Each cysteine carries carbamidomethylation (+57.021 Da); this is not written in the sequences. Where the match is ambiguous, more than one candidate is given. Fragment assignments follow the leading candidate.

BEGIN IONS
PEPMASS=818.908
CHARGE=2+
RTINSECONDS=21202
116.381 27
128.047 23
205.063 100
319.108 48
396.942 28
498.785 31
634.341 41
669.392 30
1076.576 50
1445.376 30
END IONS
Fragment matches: y6 634.341, y10 1076.576, b2 +M[Oxidation]G 205.063, b3 +N 319.108
Leading candidate: M[Oxidation]GNLESELLATDTVK
Match confidence: 0.90
Explained intensity: 59% | Backbone bonds with an ion: 4 of 14 | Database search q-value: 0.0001

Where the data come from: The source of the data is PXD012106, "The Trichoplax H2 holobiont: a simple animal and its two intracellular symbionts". Origin (species): Trichoplax sp. H2. The sample: material: whole animals. Protease: trypsin. The instrument in this experiment was Q Exactive; ions were fragmented by HCD.